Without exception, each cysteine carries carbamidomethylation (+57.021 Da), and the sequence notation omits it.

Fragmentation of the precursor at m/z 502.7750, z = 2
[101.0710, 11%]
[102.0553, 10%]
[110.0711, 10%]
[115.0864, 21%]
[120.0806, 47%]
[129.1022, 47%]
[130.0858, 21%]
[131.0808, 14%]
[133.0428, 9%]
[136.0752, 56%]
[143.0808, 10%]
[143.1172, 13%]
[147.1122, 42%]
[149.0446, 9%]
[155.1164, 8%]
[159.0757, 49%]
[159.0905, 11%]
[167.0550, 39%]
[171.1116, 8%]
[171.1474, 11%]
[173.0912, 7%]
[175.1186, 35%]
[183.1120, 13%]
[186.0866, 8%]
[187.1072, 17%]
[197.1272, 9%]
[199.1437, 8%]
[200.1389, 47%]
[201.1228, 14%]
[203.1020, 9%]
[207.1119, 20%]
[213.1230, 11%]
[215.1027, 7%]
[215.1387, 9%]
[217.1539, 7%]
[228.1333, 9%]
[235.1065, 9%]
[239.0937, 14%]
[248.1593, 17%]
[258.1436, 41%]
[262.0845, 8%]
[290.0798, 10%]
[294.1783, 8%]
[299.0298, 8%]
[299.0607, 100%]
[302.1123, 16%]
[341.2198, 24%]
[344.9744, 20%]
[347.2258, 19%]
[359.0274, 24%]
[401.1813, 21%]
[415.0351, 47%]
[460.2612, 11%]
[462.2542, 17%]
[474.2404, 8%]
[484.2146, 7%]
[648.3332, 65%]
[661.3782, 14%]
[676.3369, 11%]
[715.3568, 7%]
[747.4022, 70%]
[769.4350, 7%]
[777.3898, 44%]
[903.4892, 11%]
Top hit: TGVVWN[Deamidated]VTK (prob. 99%)
Modified residues: deamidation on N6
Molecular formula: C46H73N11O14
Theoretical neutral mass: 1003.5338 Da
Cleavages seen: 8 of 8
Peak annotations: y6 747.4022; y5 648.3332; b2 159.0757; y1-H2O 129.1022; y1 147.1122; b3 258.1436; int. VWN[Deamidated] 401.1813; y1-NH3 130.0858; y3 347.2258; y4 462.2542; y2 248.1593; a2 131.0808; y8 903.4892; immonium W 159.0905

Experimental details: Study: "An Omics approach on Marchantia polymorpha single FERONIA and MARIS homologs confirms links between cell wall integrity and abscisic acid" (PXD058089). This one is from Marchantia polymorpha. Recorded for this sample: run type: fraction series; material: thallus with rhizoids; pooled conditions: Tak-1, Tak-2, Mpfer-1, Mpmri-1; extract: strong cation exchange fractionation; fraction: SCX fraction 6. Digestion of the proteins employed trypsin. MS/MS on Q Exactive Plus, fragmentation by HCD.